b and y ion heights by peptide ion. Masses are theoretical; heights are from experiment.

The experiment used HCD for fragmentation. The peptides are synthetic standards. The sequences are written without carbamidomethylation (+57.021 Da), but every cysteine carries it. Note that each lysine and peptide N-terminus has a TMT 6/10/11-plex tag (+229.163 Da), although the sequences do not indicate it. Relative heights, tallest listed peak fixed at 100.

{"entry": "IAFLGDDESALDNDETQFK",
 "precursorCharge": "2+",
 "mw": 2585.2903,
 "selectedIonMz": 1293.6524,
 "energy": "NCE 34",
 "ms2": [[343.254, 77, "b1"], [376.276, 60, "y1"], [414.291, 83, "b2"], [523.344, 53, "y2"], [561.360, 100, "b3"], [651.403, 26, "y3"], [674.444, 70, "b4"], [731.465, 17, "b5"], [752.450, 33, "y4"], [846.492, 67, "b6"], [881.493, 55, "y5"], [961.519, 63, "b7"], [996.520, 15, "y6"], [1090.562, 25, "b8"], [1110.563, 58, "y7"], [1177.594, 16, "b9"], [1225.590, 29, "y8"], [1248.631, 17, "b10"], [1338.674, 21, "y9"], [1361.715, 18, "b11"], [1409.711, 11, "y10"], [1476.742, 35, "b12"], [1496.743, 17, "y11"], [1590.785, 4, "b13"], [1625.786, 17, "y12"], [1705.812, 11, "b14"], [1740.812, 7, "y13"], [1912.861, 7, "y15"]]}

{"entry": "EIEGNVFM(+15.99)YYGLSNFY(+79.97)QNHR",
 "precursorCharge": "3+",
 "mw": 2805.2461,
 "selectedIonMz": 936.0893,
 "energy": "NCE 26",
 "ms2": [[175.119, 23, "y1"], [312.178, 15, "y2"], [426.221, 31, "y3"], [529.714, 22, "y7^2"], [554.279, 20, "y4"], [573.230, 41, "y8^2"], [601.339, 20, "b3"], [658.283, 36, "y10^2"], [739.814, 42, "y11^2"], [772.404, 32, "b5"], [797.309, 24, "y5"], [821.346, 22, "y12^2"], [871.472, 100, "b6"], [944.377, 26, "y6"], [1018.541, 58, "b7"], [1058.420, 43, "y7"], [1145.452, 70, "y8"], [1165.576, 39, "b8"], [1315.558, 62, "y10"], [1316.574, 58, "b19^2"], [1328.639, 19, "b9"]]}

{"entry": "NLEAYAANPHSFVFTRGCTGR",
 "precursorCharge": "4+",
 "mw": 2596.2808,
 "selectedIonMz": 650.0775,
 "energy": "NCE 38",
 "ms2": [[175.119, 22, "y1"], [232.140, 4, "y2"], [236.119, 6, "y6^3"], [333.188, 3, "y3"], [344.213, 23, "b1"], [457.297, 25, "b2"], [475.567, 11, "y12^3"], [477.732, 4, "y8^2"], [527.267, 6, "y9^2"], [550.240, 11, "y5"], [586.340, 59, "b3"], [600.801, 14, "y10^2"], [644.317, 59, "y11^2"], [657.377, 100, "b4"], [712.846, 20, "y12^2"], [761.373, 33, "y13^2"], [818.394, 4, "y14^2"], [820.440, 42, "b5"], [853.913, 4, "y15^2"], [891.477, 23, "b6"], [962.514, 7, "b7"], [1076.557, 4, "b8"], [1183.581, 3, "b19^2"]]}

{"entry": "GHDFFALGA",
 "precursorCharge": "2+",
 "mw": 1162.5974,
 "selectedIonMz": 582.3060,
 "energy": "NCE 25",
 "ms2": [[147.076, 1, "y2"], [260.160, 6, "y3"], [331.198, 2, "y4"], [343.677, 7, "b4^2"], [417.211, 27, "b5^2"], [452.729, 100, "b6^2"], [509.271, 10, "b7^2"], [537.782, 12, "b8^2"], [539.278, 1, "b3"], [686.346, 3, "b4"], [833.414, 3, "b5"], [904.451, 12, "b6"]]}

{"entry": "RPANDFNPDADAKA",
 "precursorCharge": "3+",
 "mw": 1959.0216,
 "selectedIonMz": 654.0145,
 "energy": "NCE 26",
 "ms2": [[392.219, 100, "b5^2"], [447.313, 13, "y2"], [458.750, 49, "y7^2"], [465.753, 17, "b6^2"], [515.772, 9, "y8^2"], [518.350, 41, "y3"], [522.775, 76, "b7^2"], [571.301, 16, "b8^2"], [628.815, 86, "b9^2"], [633.377, 33, "y4"], [664.333, 16, "b10^2"], [704.414, 36, "y5"], [721.847, 43, "b11^2"], [783.431, 6, "b5"], [787.886, 4, "y13^2"], [819.441, 11, "y6"], [916.494, 34, "y7"], [1030.537, 4, "y8"], [1044.542, 18, "b7"], [1177.605, 15, "y9"]]}

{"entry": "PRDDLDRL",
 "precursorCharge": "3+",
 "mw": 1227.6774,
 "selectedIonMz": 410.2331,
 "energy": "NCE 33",
 "ms2": [[132.102, 7, "y1"], [242.166, 13, "b2^2"], [288.203, 35, "y2"], [299.679, 39, "b3^2"], [357.193, 100, "b4^2"], [403.230, 56, "y3"], [413.735, 10, "b5^2"], [451.738, 1, "y7^2"], [471.248, 71, "b6^2"], [516.314, 40, "y4"], [598.351, 2, "b3"], [631.341, 18, "y5"], [746.368, 9, "y6"], [826.462, 1, "b5"], [941.489, 2, "b6"]]}

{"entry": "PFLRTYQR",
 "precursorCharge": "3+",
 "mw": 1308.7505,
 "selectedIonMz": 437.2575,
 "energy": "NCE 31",
 "ms2": [[175.119, 79, "y1"], [233.624, 3, "y3^2"], [284.148, 6, "y4^2"], [303.178, 17, "y2"], [327.223, 3, "b1"], [362.198, 2, "y5^2"], [372.242, 34, "b4^2"], [418.741, 6, "y6^2"], [422.766, 14, "b5^2"], [466.241, 33, "y3"], [474.291, 100, "b2"], [492.275, 7, "y7^2"], [504.297, 41, "b6^2"], [567.289, 69, "y4"], [568.327, 76, "b7^2"], [587.375, 29, "b3"], [1007.588, 3, "b6"]]}

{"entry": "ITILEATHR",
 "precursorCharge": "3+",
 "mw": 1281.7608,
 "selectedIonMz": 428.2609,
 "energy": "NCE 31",
 "ms2": [[156.593, 3, "y2^2"], [175.119, 19, "y1"], [207.116, 4, "y3^2"], [242.635, 3, "y4^2"], [307.156, 1, "y5^2"], [312.178, 9, "y2"], [343.254, 16, "b1"], [363.698, 2, "y6^2"], [413.226, 22, "y3"], [444.302, 84, "b2"], [484.263, 55, "y4"], [557.386, 100, "b3"], [613.305, 80, "y5"], [670.470, 30, "b4"], [726.389, 24, "y6"], [799.513, 13, "b5"], [870.550, 2, "b6"]]}

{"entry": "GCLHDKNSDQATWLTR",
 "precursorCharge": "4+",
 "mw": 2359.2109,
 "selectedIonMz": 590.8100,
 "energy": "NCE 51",
 "ms2": [[175.119, 50, "y1"], [276.167, 13, "y2"], [287.192, 22, "b1"], [349.186, 6, "b4^2"], [389.251, 20, "y3"], [390.555, 2, "b6^3"], [406.700, 13, "b5^2"], [428.569, 2, "b7^3"], [447.222, 100, "b2"], [457.580, 2, "b8^3"], [495.922, 3, "b9^3"], [560.306, 44, "b3"], [575.330, 15, "y4"], [585.329, 2, "b6^2"], [676.378, 16, "y5"], [685.866, 2, "b8^2"], [697.365, 6, "b4"], [729.374, 1, "b15^3"], [743.380, 5, "b9^2"], [747.415, 7, "y6"], [812.392, 12, "b5"], [875.473, 3, "y7"]]}